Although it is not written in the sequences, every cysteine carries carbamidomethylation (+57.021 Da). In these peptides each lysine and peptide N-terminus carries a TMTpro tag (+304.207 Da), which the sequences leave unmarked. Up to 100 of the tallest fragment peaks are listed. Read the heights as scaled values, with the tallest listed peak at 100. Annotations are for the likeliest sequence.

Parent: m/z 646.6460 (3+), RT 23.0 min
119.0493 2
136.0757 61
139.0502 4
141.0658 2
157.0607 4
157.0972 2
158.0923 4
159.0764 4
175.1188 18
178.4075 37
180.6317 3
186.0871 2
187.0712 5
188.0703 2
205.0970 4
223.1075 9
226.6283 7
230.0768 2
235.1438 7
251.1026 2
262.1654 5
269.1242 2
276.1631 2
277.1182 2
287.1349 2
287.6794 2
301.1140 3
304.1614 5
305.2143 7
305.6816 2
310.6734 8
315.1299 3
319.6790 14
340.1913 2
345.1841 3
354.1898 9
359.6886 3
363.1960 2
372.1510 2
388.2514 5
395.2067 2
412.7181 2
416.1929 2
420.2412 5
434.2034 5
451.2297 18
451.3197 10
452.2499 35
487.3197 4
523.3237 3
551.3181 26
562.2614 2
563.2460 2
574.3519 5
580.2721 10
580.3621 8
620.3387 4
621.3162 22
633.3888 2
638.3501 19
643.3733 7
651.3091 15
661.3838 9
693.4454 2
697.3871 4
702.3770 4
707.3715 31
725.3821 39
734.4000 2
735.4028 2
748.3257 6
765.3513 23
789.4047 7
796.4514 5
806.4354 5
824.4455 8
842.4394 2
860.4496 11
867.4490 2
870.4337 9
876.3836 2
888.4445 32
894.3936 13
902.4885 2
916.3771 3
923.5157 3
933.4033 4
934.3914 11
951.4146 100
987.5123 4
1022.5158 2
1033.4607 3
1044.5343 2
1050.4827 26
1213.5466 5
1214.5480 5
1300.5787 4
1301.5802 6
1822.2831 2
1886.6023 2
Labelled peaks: 136.0757 imm. Y, 157.0972 int(VG), 158.0923 y1-NH3, 159.0764 int(GE-CO), 175.1188 y1, 186.0871 int(NA), 187.0712 int(GE), 223.1075 int(SY-CO), 251.1026 int(SY), 277.1182 int(EF), 287.1349 y2-NH3, 301.1140 int(GEN), 304.1614 y2, 305.2143 tag ion, 315.1299 int(ENA), 372.1510 int(GENA), 434.2034 y3-NH3, 451.2297 y3, 452.2499 b1, 487.3197 b2-CH4SO, 523.3237 a2, 551.3181 b2, 562.2614 y4-H2O, 563.2460 y4-NH3, 574.3519 b3-CH4SO, 580.2721 y4, 620.3387 b3-H2O, 638.3501 b3, 651.3091 y5, 661.3838 b4-CH4SO, 697.3871 a4, 707.3715 b4-H2O, 725.3821 b4, 748.3257 y6-NH3, 765.3513 y6, 824.4455 b5-CH4SO, 860.4496 a5, 870.4337 b5-H2O, 876.3836 y7-H2O, 888.4445 b5, 894.3936 y7, 923.5157 b6-CH4SO, 933.4033 y8-H2O, 934.3914 y8-NH3, 951.4146 y8, 987.5123 b6, 1033.4607 y9-NH3, 1044.5343 b7, 1050.4827 y9, 1213.5466 y10, 1214.5480 y10 M+1, 1300.5787 y11, 1301.5802 y11 M+1
Sequence: M[Oxidation]VSSYVGENAEFER (prob. 0.99)
Mods: oxidation on M1 | Monoisotopic mass: 1936.9161 Da | Mass error: +0.0 ppm | Share of listed intensity explained: 73% | Backbone bonds with an ion: 13 of 13 | Source protein: Succinyl-CoA:3-ketoacid coenzyme A transferase 1, mitochondrial (OXCT1, P55809) | Residues: 111-124 | Species: Homo sapiens

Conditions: The sample derives from Homo sapiens. Sample details: strain: HCT116; material: cell lysate; extract: soluble fraction after 48-58 °C heat gradient; multiplexed treatments: water control, O-acetyl-ADP-ribose, ADP-ribose, nicotinamide, NAD, AMP (1 mM each). Enzyme used for proteolysis: trypsin. Recorded with HCD fragmentation (instrument: Orbitrap Fusion Lumos).